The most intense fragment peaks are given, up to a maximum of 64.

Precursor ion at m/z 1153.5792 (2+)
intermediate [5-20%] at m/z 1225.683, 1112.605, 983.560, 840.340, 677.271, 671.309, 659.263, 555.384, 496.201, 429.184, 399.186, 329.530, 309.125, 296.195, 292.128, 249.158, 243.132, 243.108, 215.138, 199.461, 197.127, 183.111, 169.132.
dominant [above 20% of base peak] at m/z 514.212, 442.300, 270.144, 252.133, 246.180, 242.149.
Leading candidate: (ac)-NLEDYYQILEWNQLPVVK - 90%
Modified residues: acetylation on the N-terminus; Mass error: -8.3 ppm; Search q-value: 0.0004; Protein: Coproporphyrinogen-III oxidase (Fjoh_2542, A5FGU6); Taxon: Flavobacterium johnsoniae; Observed mass: 2305.144 Da; Order not shown by the fragments: N1-L2, Q7-I8, W11-Q13, P15-V16, V17-K18
Fragment ions: [(442.300, "y4"), (514.212, "b4"), (242.149, "a2"), (252.133, "b2-H2O"), (270.144, "b2"), (246.180, "y2"), (197.127, "int. PV"), (399.186, "b3"), (555.384, "y5"), (983.560, "y8"), (429.184, "int. WNQ"), (296.195, "int. PVV"), (677.271, "b5"), (496.201, "b4-H2O"), (659.263, "b5-H2O"), (292.128, "int. YQ"), (1112.605, "y9"), (1225.683, "y10"), (840.340, "b6"), (215.138, "int. LE-CO"), (243.108, "int. NQ"), (169.132, "int. PV-CO"), (243.132, "int. LE")]

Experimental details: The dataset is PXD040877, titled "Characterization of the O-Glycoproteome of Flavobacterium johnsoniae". The sample derives from Flavobacterium johnsoniae UW101. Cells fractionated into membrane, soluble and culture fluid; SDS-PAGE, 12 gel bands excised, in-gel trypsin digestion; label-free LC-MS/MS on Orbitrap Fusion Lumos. Sample details: strain: UW101; material: soluble fraction; extract: SDS-PAGE gel bands, trypsin digest. The digestion used trypsin. The spectra were recorded on Orbitrap Fusion Lumos.